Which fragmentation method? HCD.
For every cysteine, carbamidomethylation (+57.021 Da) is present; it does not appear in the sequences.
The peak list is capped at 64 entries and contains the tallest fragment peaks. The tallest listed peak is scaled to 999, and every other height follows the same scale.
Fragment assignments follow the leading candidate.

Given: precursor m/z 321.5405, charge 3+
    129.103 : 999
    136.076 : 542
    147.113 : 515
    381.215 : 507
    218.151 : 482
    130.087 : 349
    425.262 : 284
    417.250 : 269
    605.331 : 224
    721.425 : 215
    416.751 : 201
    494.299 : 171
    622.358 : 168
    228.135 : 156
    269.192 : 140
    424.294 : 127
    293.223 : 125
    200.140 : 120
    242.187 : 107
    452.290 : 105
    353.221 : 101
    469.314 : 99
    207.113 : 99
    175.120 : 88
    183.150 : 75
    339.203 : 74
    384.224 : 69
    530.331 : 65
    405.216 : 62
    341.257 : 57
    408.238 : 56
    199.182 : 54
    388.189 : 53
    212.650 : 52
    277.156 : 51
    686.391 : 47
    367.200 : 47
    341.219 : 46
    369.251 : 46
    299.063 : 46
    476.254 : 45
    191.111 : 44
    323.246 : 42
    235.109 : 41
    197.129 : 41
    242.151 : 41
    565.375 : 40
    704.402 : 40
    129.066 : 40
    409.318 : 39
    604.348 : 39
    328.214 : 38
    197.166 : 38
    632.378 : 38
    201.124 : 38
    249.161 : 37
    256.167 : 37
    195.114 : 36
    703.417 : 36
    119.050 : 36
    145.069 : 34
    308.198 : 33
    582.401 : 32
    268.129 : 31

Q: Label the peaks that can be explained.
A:
- y1-H2O, 129.103
- y1-NH3, 130.087
- immonium Y, 136.076
- y1, 147.113
- y3 2+, 191.111
- y2-H2O, 200.140
- y2-NH3, 201.124
- internal YA-CO, 207.113
- y2, 218.151
- internal VQ, 228.135
- internal YA, 235.109
- internal QL, 242.151
- b2, 242.187
- internal LY-CO, 249.161
- internal LY, 277.156
- b3-H2O, 323.246
- internal VQL, 341.219
- b3, 341.257
- y3, 381.215
- internal QLY, 405.216
- y7-NH3 2+, 416.751
- y7 2+, 425.262
- b4-NH3, 452.290
- b4, 469.314
- internal QLYA, 476.254
- y4, 494.299
- b5-NH3, 565.375
- b5, 582.401
- y5-NH3, 605.331
- y5, 622.358
- y6-NH3, 704.402
- y6, 721.425

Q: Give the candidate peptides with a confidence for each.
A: LKVQLYAK
Certainty: 0.99

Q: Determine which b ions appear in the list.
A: b2, b3, b4 and b5.

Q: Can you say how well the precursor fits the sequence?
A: The m/z calculates to 321.5393, so the error is +3.8 ppm.